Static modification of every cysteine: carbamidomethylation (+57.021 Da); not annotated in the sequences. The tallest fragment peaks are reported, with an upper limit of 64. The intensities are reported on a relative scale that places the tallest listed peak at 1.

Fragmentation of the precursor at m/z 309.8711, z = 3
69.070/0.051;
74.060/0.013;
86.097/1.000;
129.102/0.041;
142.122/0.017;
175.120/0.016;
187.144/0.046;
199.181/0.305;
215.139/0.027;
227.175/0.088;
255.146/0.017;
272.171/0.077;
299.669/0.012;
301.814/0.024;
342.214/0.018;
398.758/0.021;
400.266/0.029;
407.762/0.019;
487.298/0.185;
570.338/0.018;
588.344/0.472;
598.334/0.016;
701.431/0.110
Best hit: ILLTSKPR
Chance of being right: 99%
Modifications: none | Error: +0.2 ppm | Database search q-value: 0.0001 | Species: Sordaria macrospora | Neutral mass: 926.591 Da | Residues whose order the peaks leave open: none
Matched peaks: immonium L/I at 86.097 | y5 at 588.344 | a2 at 199.181 | y4 at 487.298 | y6 at 701.431 | b2 at 227.175 | y2 at 272.171 | LT-CO internal at 187.144 | y3 at 400.266 | LT internal at 215.139 | y7-H2O^2 at 398.758 | y7^2 at 407.762 | y6-H2O^2 at 342.214 | y5-H2O at 570.338 | y2-NH3 at 255.146 | y1 at 175.120 | immonium T at 74.060

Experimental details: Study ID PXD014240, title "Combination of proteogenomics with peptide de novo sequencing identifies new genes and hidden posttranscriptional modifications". The sample under study is from Sordaria macrospora. Sample details: strain: R19027 (wild type); genotype: wild type; genome: PRJNA391581; material: mycelium; time: 7 days; medium: BMM liquid medium; method: trypsin digestion, pH 8. The protease used was trypsin.